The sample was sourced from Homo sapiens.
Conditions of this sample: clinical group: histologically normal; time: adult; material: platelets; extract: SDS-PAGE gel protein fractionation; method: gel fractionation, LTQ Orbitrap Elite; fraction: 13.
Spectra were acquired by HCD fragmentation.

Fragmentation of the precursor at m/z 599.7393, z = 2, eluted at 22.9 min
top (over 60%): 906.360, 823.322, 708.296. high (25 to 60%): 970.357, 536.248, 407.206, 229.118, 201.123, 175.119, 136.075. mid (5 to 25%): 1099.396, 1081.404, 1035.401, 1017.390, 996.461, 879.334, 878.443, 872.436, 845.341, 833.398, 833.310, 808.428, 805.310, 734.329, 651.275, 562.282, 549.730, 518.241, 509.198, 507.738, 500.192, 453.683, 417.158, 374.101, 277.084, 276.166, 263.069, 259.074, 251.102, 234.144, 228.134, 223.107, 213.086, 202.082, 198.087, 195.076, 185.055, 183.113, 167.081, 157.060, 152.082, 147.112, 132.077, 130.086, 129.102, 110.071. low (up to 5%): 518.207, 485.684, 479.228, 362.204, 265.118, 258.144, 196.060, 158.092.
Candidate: VEM[+15.9949]DGDEMTR (0.99)
PTMs: oxidation on M3
Chemical formula: C45H75N13O21S2
Calculated mass: 1197.4642 Da
Precursor error: -0.1 ppm
Matched intensity: 62%
Bond coverage: 9 of 9
Organism: Homo sapiens
Measured neutral mass: 1197.464 Da
Fragment ions:
175.119,y1+ +R
276.166,y2+ +T
407.206,y3+ +M
536.248,y4+ +E
651.275,y5+ +D
708.296,y6+ +G
823.322,y7+ +D
970.357,y8+ +M[+15.9949]
485.684,y8++
1099.396,y9+ +E
229.118,b2+ +VE
158.092,y1-NH3+
518.241,y4-H2O+
805.310,y7-H2O+
906.360,y8-CH4SO+
453.683,y8-CH4SO++
1035.401,y9-CH4SO+
201.123,a2+
259.074,int. EM[+15.9949]-H2O
263.069,int. M[+15.9949]D
277.084,int. EM[+15.9949]